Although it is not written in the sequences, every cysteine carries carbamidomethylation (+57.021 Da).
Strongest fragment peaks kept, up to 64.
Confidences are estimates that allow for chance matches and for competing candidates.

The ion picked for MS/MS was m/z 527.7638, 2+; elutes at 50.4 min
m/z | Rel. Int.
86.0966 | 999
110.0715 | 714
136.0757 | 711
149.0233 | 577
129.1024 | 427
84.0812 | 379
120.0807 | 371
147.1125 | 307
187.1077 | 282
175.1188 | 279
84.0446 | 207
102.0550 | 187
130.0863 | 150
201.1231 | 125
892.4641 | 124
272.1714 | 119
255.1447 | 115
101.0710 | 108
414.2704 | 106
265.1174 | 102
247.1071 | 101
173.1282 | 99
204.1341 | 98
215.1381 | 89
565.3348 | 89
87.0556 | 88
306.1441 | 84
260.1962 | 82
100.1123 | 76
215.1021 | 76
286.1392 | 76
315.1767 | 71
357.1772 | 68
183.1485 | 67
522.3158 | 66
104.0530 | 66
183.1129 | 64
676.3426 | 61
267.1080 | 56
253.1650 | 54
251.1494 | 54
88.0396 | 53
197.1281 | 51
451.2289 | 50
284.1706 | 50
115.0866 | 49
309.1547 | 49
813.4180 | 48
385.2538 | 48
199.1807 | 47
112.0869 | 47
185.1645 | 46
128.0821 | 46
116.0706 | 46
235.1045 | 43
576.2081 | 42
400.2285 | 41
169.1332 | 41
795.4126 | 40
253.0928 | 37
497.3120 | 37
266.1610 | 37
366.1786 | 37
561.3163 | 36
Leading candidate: EYYANPIGK
Estimated confidence: 0.90
Competing matches: none found
Theoretical neutral mass: 1053.5131 Da; Mass error: -0.1 ppm; Bond coverage: 3 of 8; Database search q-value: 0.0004; Source protein: Putative 1-acylglycerol-3-phosphate acyltransferase (A0A3Q0KJG3); Location: 342-350; Observed mass: 1053.513 Da; Order not shown by the fragments: E1-N5, P6-I7
Ions assigned: 84.0446 [imm(E-H2O)]; 84.0812 [imm(K-NH3)]; 86.0966 [imm(L/I)]; 87.0556 [imm(N)]; 102.0550 [a1]; 129.1024 [y1-H2O]; 130.0863 [y1-NH3]; 136.0757 [imm(Y)]; 147.1125 [y1]; 187.1077 [y2-NH3]; 204.1341 [y2]; 265.1174 [a2]; 414.2704 [y4]

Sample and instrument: Source organism: Schistosoma mansoni. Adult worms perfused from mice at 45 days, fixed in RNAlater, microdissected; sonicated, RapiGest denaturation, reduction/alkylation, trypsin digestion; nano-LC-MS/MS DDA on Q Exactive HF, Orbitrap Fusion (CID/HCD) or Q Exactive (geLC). Conditions of this sample: material: male posterior third (back end); time: adult, 45 days after mouse infection; sex: male. The digest was prepared with trypsin.